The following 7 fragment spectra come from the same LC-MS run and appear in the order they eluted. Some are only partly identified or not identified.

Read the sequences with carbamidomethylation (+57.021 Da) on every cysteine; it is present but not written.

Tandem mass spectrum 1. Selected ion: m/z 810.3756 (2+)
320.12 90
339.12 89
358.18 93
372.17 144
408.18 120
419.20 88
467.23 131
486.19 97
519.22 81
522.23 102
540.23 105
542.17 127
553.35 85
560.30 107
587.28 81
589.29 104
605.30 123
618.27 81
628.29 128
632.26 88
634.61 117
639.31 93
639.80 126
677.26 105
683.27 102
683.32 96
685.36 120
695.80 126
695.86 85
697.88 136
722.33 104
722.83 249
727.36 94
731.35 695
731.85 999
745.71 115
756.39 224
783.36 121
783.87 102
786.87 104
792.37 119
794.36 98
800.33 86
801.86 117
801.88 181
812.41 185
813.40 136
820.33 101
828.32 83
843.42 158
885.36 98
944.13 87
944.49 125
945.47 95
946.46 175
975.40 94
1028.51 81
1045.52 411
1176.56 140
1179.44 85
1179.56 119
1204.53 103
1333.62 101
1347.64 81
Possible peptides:
#1 GTPSTMTTSASSHLNK (99%)
Mods: none
Share of listed intensity explained: 42%
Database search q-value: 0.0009
Measured neutral mass: 1618.737 Da
Peptide ends: one end was not made by the enzyme
Order not fixed by the main ion series: G1-T2, P3-S4, S11-K16
Annotated peaks:
* 685.36 = y6
* 756.39 = y7
* 843.42 = y8
* 944.49 = y9
* 1045.52 = y10
* 1176.56 = y11
* 639.31 = y12 2+
* 731.35 = y14 2+
* 1028.51 = y10-NH3
* 1347.64 = y13-NH3
* 722.33 = y14-H2O 2+
* 722.83 = y14-NH3 2+
* 801.88 = precursor-NH3 2+
* 639.80 = y12 2+ isotope
* 731.85 = y14 2+ isotope

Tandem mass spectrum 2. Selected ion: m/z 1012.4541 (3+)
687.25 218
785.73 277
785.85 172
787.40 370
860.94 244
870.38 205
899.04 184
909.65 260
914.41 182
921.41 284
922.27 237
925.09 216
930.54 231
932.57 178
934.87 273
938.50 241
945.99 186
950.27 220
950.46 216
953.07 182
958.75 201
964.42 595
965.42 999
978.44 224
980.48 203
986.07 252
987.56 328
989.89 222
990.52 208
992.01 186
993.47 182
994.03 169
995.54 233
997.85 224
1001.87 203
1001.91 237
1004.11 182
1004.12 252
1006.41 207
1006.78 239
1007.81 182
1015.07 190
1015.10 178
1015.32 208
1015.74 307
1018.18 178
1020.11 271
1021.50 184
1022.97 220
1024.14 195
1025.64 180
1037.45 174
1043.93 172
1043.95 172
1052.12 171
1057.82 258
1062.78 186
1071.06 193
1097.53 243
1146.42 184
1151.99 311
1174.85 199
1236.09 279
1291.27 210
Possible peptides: no confident match
Measured neutral mass: 3034.340 Da

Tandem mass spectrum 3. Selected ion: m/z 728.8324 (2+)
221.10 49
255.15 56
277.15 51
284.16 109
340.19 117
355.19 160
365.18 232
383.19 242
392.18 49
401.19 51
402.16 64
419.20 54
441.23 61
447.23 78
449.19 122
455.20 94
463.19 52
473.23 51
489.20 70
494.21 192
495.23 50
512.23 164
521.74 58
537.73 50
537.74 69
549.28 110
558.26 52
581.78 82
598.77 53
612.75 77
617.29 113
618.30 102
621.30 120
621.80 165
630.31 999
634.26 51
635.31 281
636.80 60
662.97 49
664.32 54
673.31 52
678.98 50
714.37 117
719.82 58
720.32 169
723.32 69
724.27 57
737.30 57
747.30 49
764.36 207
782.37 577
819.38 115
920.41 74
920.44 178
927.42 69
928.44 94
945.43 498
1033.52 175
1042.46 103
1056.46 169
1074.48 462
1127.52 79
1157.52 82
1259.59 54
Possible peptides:
#1 ADLT[Dehydrated]EYFSTHYK (65%)
#2 AD[Dehydrated]LTEYFSTHYK (20%)
These differ only in where the modification sits.
Measured neutral mass: 1455.650 Da
Annotated peaks (first sequence):
* 447.23 = y3
* 635.31 = y5
* 782.37 = y6
* 945.43 = y7
* 1074.48 = y8
* 537.74 = y8 2+
* 1157.52 = y9
* 383.19 = b4
* 512.23 = b5
* 617.29 = y5-H2O
* 764.36 = y6-H2O
* 927.42 = y7-H2O
* 1056.46 = y8-H2O
* 365.18 = b4-H2O
* 494.21 = b5-H2O
* 355.19 = a4
* 719.82 = precursor-H2O 2+
* 720.32 = precursor-NH3 2+
* 489.20 = int STHY

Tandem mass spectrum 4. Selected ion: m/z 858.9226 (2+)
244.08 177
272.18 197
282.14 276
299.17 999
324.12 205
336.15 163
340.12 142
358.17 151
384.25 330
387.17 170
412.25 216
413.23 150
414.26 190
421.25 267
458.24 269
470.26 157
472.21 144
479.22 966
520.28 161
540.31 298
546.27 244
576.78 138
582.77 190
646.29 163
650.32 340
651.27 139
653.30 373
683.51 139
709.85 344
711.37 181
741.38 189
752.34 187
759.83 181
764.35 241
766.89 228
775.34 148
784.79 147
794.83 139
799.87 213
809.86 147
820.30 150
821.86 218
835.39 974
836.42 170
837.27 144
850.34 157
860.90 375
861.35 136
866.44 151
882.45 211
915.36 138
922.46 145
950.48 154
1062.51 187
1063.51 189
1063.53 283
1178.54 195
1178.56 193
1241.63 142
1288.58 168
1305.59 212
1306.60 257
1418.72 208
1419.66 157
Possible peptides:
#1 NALLQDNIADAVTCAK (90%)
Mods: only the fixed ones
Share of listed intensity explained: 42%
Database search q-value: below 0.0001
Measured neutral mass: 1715.831 Da
Peptide ends: one end was not made by the enzyme
Order not fixed by the main ion series: N1-L3, N7-I8, D10-V12, T13-K16
Annotated peaks:
* 479.22 = y4
* 764.35 = y7
* 835.39 = y8
* 1062.51 = y10
* 1305.59 = y12
* 653.30 = y12 2+
* 709.85 = y13 2+
* 299.17 = b3
* 412.25 = b4
* 540.31 = b5
* 882.45 = b8
* 1288.58 = y12-NH3
* 282.14 = b3-NH3
* 752.34 = b7-NH3
* 384.25 = a4
* 470.26 = int LLQD
* 1063.51 = y10 isotope

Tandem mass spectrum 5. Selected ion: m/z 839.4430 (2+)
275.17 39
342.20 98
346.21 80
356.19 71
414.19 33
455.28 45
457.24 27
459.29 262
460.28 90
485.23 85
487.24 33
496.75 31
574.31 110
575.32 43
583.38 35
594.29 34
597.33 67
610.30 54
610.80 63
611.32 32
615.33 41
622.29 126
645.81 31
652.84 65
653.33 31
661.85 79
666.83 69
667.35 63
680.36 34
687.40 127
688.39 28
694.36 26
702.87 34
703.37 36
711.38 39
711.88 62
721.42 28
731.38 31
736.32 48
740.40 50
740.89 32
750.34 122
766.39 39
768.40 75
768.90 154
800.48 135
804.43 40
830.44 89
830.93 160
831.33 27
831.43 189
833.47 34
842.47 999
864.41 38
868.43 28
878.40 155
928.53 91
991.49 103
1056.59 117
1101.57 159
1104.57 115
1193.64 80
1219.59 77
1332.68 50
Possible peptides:
#1 AAGGVEHQQLLDLAQK (99%)
Mods: none
Share of listed intensity explained: 60%
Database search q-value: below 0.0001
Measured neutral mass: 1676.871 Da
Peptide ends: one end was not made by the enzyme
Order not fixed by the main ion series: none
Annotated peaks:
* 275.17 = y2
* 346.21 = y3
* 459.29 = y4
* 574.31 = y5
* 687.40 = y6
* 800.48 = y7
* 928.53 = y8
* 1056.59 = y9
* 1193.64 = y10
* 597.33 = y10 2+
* 661.85 = y11 2+
* 711.38 = y12 2+
* 768.40 = y14 2+
* 356.19 = b5
* 485.23 = b6
* 622.29 = b7
* 750.34 = b8
* 878.40 = b9
* 991.49 = b10
* 1104.57 = b11
* 1219.59 = b12
* 610.30 = b12 2+
* 1332.68 = b13
* 666.83 = b13 2+
* 766.39 = b15 2+
* 652.84 = y11-H2O 2+
* 653.33 = y11-NH3 2+
* 702.87 = y12-NH3 2+
* 731.38 = y13-NH3 2+
* 487.24 = b10-H2O 2+
* 457.24 = a6
* 594.29 = a7
* 830.44 = precursor-H2O 2+
* 830.93 = precursor-NH3 2+
* 342.20 = int LLD
* 455.28 = int LLDL
* 703.37 = y12-NH3 2+ isotope
* 711.88 = y12 2+ isotope
* 831.43 = precursor-NH3 2+ isotope

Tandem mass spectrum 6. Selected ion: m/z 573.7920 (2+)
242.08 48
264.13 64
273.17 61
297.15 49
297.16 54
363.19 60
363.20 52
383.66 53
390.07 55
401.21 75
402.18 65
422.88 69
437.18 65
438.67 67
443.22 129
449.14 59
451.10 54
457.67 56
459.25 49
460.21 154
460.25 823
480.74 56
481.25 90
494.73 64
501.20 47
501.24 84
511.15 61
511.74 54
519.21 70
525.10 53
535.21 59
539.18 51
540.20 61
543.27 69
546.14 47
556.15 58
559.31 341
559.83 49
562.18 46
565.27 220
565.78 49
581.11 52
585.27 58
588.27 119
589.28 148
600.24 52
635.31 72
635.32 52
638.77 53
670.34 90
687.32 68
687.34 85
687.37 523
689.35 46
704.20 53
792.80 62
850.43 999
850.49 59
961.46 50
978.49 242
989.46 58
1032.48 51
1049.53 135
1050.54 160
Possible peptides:
#1 PAQYQVPSTR (99%)
Mods: none
Share of listed intensity explained: 62%
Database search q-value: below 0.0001
Measured neutral mass: 1145.569 Da
Peptide ends: one end was not made by the enzyme
Order not fixed by the main ion series: S8-R10
Annotated peaks:
* 363.20 = y3
* 460.25 = y4
* 559.31 = y5
* 687.37 = y6
* 850.43 = y7
* 978.49 = y8
* 1049.53 = y9
* 297.16 = b3
* 460.21 = b4
* 588.27 = b5
* 687.34 = b6
* 443.22 = y4-NH3
* 670.34 = y6-NH3
* 961.46 = y8-NH3
* 480.74 = y8-H2O 2+
* 481.25 = y8-NH3 2+
* 1032.48 = y9-NH3
* 565.27 = precursor-NH3 2+
* 1050.54 = y9 isotope

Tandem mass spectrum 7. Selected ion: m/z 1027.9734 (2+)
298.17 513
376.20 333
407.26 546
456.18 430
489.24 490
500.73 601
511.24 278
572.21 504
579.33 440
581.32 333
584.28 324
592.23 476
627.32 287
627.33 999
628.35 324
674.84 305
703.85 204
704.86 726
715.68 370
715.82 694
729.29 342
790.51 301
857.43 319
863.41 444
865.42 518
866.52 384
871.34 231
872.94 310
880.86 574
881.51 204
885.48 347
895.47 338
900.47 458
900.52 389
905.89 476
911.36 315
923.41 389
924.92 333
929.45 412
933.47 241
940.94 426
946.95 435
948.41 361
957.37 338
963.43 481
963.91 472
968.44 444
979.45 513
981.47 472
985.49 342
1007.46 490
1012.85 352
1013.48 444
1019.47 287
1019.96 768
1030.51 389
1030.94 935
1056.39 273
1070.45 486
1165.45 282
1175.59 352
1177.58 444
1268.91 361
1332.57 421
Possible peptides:
#1 IPSITDPNFINNCLDAHN (75%)
Measured neutral mass: 2053.932 Da
Annotated peaks:
* 456.18 = y4
* 729.29 = y6
* 957.37 = y8
* 1070.45 = y9
* 298.17 = b3
* 627.33 = b6
* 985.49 = b9
* 1019.47 = precursor-NH3 2+

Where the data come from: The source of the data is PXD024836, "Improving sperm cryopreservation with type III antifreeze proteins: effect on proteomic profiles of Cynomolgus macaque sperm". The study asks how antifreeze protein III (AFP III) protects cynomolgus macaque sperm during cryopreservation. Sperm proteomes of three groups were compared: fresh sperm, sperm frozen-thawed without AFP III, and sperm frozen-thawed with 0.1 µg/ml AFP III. Sample details: organism: Macaca fascicularis; material: sperm. Digested with trypsin. For these measurements the instrument was timsTOF Pro.